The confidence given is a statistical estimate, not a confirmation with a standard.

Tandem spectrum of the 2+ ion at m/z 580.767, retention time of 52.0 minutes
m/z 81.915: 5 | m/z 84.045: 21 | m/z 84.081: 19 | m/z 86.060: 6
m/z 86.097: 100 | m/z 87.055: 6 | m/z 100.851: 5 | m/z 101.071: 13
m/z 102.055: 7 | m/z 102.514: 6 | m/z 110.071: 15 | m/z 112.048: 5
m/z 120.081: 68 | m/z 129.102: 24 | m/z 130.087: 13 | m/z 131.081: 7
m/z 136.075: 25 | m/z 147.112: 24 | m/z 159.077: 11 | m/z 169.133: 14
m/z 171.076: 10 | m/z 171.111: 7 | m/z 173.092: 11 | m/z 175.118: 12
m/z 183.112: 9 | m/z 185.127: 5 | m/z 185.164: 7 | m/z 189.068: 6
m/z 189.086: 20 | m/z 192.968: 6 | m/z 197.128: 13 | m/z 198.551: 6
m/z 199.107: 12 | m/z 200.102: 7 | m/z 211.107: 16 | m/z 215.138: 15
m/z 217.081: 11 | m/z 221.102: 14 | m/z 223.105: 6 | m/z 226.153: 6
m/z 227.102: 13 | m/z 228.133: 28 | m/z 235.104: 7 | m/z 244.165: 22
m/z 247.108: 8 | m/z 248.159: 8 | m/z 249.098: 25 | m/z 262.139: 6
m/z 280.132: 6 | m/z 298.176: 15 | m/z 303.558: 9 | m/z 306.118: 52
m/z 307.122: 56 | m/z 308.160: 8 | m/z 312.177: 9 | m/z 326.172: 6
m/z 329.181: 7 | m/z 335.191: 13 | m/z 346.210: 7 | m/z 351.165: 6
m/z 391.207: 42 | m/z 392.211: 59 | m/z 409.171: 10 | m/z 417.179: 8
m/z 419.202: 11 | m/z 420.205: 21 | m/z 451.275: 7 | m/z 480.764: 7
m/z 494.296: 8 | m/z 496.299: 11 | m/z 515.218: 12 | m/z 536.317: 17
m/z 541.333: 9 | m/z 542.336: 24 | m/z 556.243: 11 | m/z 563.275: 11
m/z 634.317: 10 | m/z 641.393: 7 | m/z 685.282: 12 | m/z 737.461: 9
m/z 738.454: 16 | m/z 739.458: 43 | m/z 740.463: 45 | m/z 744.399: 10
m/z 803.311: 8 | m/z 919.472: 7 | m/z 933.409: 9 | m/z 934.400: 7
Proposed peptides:
- LNTFEFM[+15.9949]DK | 95%
Mods: oxidation on M7 | Elemental formula: C52H77N11O17S | Calculated monoisotopic mass: 1159.5220 Da | Explained intensity: 29% | Source protein: Isocitrate dehydrogenase [NADP] cytoplasmic (IDH1, Q9XSG3) | Taxon: Bos taurus | Observed mass: 1159.519 Da | Specificity: one end was not made by the enzyme | Order not shown by the fragments: L1-N2
Annotation:
84.045	imm E-H2O
84.081	imm K-NH3
86.097	imm L/I
87.055	imm N
102.055	imm E
120.081	imm F
129.102	y1-H2O
130.087	y1-NH3
147.112	y1
211.107	b2-NH3
228.133	b2
262.139	y2
329.181	b3
409.171	y3
515.218	y8-H2O 2+
556.243	y4
685.282	y5
933.409	y7

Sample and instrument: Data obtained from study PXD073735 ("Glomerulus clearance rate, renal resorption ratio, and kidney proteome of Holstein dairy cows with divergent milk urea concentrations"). The sample derives from Bos taurus. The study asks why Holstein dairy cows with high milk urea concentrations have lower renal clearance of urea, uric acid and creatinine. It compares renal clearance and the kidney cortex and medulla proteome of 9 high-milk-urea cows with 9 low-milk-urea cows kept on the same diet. The sample: strain: German Holstein; material: kidney cortex and medulla; medium: total mixed ration, 15% crude protein. Digestion: trypsin. Instrument of acquisition: Q Exactive HF.